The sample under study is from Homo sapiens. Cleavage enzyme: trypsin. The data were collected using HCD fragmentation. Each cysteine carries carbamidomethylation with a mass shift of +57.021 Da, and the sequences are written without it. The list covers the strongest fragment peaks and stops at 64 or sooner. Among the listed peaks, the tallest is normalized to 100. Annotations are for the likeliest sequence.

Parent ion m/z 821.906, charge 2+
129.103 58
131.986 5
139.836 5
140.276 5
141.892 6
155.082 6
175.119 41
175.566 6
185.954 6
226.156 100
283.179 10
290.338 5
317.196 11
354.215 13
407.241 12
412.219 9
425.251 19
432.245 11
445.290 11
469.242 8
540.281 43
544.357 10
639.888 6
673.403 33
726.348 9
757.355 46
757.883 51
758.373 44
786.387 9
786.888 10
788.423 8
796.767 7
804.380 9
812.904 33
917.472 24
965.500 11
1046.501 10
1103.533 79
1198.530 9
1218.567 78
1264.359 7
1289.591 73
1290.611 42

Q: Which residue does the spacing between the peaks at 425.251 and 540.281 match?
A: Measured gap 115.030 versus residue mass 115.027: a match to aspartate (D).

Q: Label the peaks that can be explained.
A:
175.119 y1
317.196 y3
445.290 y4
544.357 y5
673.403 y6
788.423 y7
917.472 y8
1046.501 y9
1103.533 y10
1218.567 y11
1289.591 y12
757.883 y14^2+
786.387 y15^2+
354.215 b4
425.251 b5
540.281 b6
726.348 b8
1198.530 b12
407.241 b5-H2O
812.904 parent-H2O^2+
155.082 int(GP)
226.156 int(PK)
283.179 int(GPK)
412.219 int(PKAD)
469.242 int(PKADG)
786.888 y15^2+ 13C

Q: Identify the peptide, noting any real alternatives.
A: AGPKADGEEDEVKAAR
Estimated probability: 99%

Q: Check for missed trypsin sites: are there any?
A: Cleavage was missed after K4 and K13, for a total of 2.